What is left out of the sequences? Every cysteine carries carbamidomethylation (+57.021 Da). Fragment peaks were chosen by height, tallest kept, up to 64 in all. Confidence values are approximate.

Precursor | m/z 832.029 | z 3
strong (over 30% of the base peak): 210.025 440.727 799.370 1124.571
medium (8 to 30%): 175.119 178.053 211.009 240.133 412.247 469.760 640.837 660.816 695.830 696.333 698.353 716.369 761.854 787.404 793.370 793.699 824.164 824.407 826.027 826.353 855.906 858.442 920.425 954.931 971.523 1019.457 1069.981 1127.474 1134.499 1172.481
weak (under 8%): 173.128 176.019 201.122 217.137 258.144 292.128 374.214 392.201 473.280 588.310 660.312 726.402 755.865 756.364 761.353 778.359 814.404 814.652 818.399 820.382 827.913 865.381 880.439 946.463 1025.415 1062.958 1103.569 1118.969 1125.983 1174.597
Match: KETES[+79.9663]EAEDDNLDDLERHLR
Chance of being right: 98%
Cleavages seen: 10 of 19
Source protein: Serine/arginine repetitive matrix protein 1 (Srrm1, Q52KI8)
Residues: 911-930
Organism: Mus musculus
Measured neutral mass: 2493.065 Da
Order not shown by the fragments: K1-E2, T3-S5, N11-D13, L15-L19
Fragment assignments: 175.119 (y1) | 240.133 (b2-H2O) | 258.144 (b2) | 412.247 (y6^2) | 469.760 (y7^2) | 640.837 (y10^2) | 698.353 (y11^2) | 755.865 (y12^2) | 756.364 (y12^2 M+1) | 799.370 (parent-H3PO4^3) | 820.382 (y13^2) | 826.027 (parent-H2O^3) | 826.353 (parent-NH3^3) | 855.906 (y14^2) | 920.425 (y15^2) | 954.931 (y16-H3PO4^2) | 1019.457 (y17-H3PO4^2) | 1069.981 (y18-H3PO4^2) | 1118.969 (y18^2) | 1134.499 (y19-H3PO4^2)

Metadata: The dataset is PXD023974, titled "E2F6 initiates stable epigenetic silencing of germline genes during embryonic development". This one is from Mus musculus. Conditions of this sample: strain: E14TG2a embryonic stem cells; material: nuclear extract; genotype: 3xHA-E2F6 expressing; treatment: anti-HA immunoprecipitation. Instrument used: Q Exactive Plus.